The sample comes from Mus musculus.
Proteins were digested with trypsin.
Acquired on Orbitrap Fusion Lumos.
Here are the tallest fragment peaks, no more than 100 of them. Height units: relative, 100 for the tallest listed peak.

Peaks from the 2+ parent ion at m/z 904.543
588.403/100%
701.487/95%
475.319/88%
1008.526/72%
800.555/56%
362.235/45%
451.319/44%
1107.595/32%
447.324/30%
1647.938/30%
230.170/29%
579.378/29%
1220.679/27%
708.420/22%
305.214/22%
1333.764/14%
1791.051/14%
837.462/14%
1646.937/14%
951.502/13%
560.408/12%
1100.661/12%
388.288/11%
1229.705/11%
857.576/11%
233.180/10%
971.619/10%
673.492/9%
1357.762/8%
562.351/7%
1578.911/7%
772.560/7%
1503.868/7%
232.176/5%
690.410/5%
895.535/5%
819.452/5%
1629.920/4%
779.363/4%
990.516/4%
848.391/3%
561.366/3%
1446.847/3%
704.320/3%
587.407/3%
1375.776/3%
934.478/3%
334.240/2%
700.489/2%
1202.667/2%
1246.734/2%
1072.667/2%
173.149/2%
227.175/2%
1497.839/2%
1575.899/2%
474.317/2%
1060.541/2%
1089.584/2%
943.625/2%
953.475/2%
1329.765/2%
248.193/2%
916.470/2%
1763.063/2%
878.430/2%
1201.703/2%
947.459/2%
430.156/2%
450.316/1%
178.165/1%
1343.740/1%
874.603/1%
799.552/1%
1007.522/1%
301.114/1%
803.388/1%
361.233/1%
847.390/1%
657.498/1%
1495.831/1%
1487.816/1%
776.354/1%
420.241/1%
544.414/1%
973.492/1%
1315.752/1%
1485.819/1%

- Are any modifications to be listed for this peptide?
  Yes, the following: a TMTpro tag on the N-terminus and a TMTpro tag on K11.

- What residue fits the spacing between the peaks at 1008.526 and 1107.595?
  Between the peaks lies a gap of 99.069, matching valine (V), for which the residue mass is 99.068.

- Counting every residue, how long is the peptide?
  11 amino acid residues.

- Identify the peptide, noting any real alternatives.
  1) [+304.2071]-GIILVGNEEQK[+304.2071] [very strong, 99%]

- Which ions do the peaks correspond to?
  227.175 -> II internal, 301.114 -> GNE internal, 305.214 -> tag ion, 334.240 -> a1, 362.235 -> b1, 430.156 -> GNEE internal, 447.324 -> a2, 451.319 -> y1, 475.319 -> b2, 560.408 -> a3, 561.366 -> y2-H2O, 562.351 -> y2-NH3, 579.378 -> y2, 588.403 -> b3, 673.492 -> a4, 690.410 -> y3-H2O, 701.487 -> b4, 708.420 -> y3, 772.560 -> a5, 800.555 -> b5, 819.452 -> y4-H2O, 837.462 -> y4, 857.576 -> b6, 895.535 -> precursor-H2O^2, 934.478 -> y5-NH3, 943.625 -> a7, 951.502 -> y5, 971.619 -> b7, 990.516 -> y6-H2O, 1008.526 -> y6, 1072.667 -> a8, 1089.584 -> y7-H2O, 1100.661 -> b8, 1107.595 -> y7, 1201.703 -> a9, 1202.667 -> y8-H2O, 1220.679 -> y8, 1229.705 -> b9, 1315.752 -> y9-H2O, 1329.765 -> a10, 1333.764 -> y9, 1357.762 -> b10, 1446.847 -> y10

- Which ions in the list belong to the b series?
  b1, b2, b3, b4, b5, b6, b7, b8, b9 and b10.

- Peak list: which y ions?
  y1, y2, y3, y4, y5, y6, y7, y8, y9 and y10.